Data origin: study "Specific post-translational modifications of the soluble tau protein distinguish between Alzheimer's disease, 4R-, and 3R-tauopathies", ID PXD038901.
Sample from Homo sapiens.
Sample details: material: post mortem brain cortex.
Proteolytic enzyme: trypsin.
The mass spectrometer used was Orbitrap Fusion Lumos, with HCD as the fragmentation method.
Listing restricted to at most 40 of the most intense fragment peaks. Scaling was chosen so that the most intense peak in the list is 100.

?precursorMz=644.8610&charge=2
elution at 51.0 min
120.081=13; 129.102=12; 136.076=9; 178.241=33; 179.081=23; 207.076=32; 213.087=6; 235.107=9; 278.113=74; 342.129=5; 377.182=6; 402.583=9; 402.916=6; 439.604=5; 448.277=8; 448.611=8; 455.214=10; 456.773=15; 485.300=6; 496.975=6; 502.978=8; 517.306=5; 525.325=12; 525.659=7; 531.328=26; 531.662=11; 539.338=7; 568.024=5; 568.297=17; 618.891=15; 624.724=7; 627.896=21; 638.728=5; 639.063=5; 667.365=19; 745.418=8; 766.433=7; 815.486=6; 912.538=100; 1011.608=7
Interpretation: (carb)-YAVPDEILVVK
Estimated confidence: very low
Neutral mass: 1287.707 Da
Labelled peaks:
120.081=13 unknown; 129.102=12 y1-H2O; 136.076=9 immonium Y; 178.241=33 unknown; 179.081=23 a1; 207.076=32 b1; 213.087=6 internal PD; 235.107=9 unknown; 278.113=74 b2; 342.129=5 internal PDE; 377.182=6 b3; 402.583=9 unknown; 402.916=6 unknown; 439.604=5 unknown; 448.277=8 unknown; 448.611=8 unknown; 455.214=10 internal PDEI; 456.773=15 y8 2+; 485.300=6 unknown; 496.975=6 unknown; 502.978=8 unknown; 517.306=5 unknown; 525.325=12 unknown; 525.659=7 unknown; 531.328=26 unknown; 531.662=11 unknown; 539.338=7 unknown; 568.024=5 unknown; 568.297=17 internal PDEIL; 618.891=15 unknown; 624.724=7 unknown; 627.896=21 unknown; 638.728=5 unknown; 639.063=5 unknown; 667.365=19 internal PDEILV; 745.418=8 unknown; 766.433=7 unknown; 815.486=6 y7; 912.538=100 y8; 1011.608=7 y9